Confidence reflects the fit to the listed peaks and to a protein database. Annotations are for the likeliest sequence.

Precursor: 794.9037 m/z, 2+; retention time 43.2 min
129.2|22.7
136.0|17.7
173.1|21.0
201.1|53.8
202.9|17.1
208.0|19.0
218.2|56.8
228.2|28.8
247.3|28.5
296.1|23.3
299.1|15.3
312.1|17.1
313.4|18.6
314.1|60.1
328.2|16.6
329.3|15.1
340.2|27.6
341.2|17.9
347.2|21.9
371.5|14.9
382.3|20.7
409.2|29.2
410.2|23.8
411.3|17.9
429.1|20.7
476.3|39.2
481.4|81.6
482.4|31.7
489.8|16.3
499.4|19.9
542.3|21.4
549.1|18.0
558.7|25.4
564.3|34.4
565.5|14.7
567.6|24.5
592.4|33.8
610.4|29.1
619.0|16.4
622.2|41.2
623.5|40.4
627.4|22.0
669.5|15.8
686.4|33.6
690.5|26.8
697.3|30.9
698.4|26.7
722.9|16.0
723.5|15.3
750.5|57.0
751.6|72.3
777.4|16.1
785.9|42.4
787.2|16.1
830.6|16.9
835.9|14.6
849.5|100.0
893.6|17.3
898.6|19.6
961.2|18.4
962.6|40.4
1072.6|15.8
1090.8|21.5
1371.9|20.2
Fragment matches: 218.2: y2+ | 347.2: y3+ | 622.2: y5+ | 750.5: y6+ | 849.5: y7+ | 962.6: y8+ | 1090.8: y9+ | 201.1: b2+ | 314.1: b3+ | 499.4: b5+ | 627.4: b6+ | 129.2: y1-H2O+ | 1072.6: y9-H2O+ | 296.1: b3-H2O+ | 610.4: b6-NH3+ | 723.5: b7-NH3+ | 173.1: a2+ | 785.9: precursor-H2O++
Peptide candidates:
#1 EALNAQIVQM[Oxidation]QEAK (confidence 99%)
Mods: oxidation on M10
Precursor error: +0.1 ppm
Intensity explained: 37%
Bond coverage: 9 of 13
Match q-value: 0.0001
Protein: ATP synthase epsilon chain (atpC, A0A1S1P610)
Measured neutral mass: 1587.793 Da

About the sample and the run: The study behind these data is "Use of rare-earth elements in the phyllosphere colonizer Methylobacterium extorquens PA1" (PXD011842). Derived from Methylorubrum extorquens PA1. Experimental condition: strain: PA1; material: bacterial cells. Peptides were produced with trypsin as the protease. MS2 spectra: HCD, acquired on Orbitrap Fusion. Low-resolution MS/MS; allow 0.5 m/z on fragment masses.